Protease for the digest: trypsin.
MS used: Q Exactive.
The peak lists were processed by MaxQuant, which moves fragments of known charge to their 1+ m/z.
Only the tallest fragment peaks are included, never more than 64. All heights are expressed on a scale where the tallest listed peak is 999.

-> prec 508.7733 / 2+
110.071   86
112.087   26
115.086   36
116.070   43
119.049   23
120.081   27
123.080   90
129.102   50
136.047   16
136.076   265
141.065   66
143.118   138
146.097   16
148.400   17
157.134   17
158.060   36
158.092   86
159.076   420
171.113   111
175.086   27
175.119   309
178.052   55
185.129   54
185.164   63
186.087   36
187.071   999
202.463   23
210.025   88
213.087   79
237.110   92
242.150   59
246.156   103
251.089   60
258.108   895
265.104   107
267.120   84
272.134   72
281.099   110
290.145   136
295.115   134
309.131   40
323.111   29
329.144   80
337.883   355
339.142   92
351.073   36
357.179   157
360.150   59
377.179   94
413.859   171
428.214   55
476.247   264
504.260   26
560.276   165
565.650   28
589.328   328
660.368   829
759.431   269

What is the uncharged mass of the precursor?
1015.532 Da. Working: subtract the proton mass 1.00728 from the m/z, then multiply by 2.

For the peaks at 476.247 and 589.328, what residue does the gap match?
The residue mass of leucine or isoleucine (L/I) is 113.084, which matches the gap of 113.081.

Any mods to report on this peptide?
No, none to report.

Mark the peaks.
Imm-R-NH3: 112.087
internal AV-CO: 143.118
internal AI-CO: 157.134
y1-NH3: 158.092
a2: 159.076
internal AV: 171.113
y1: 175.119
internal AI: 185.129
b2: 187.071
internal AAV: 242.150
b3: 258.108
y2-H2O: 272.134
y2: 290.145
b4: 357.179
y3-NH3: 360.150
y3: 377.179
b5: 428.214
y4: 476.247
y5: 589.328
y6: 660.368
y7: 759.431

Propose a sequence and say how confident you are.
DAAVAIVSDR
Confidence in the match: high, 99%

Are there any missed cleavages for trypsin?
None.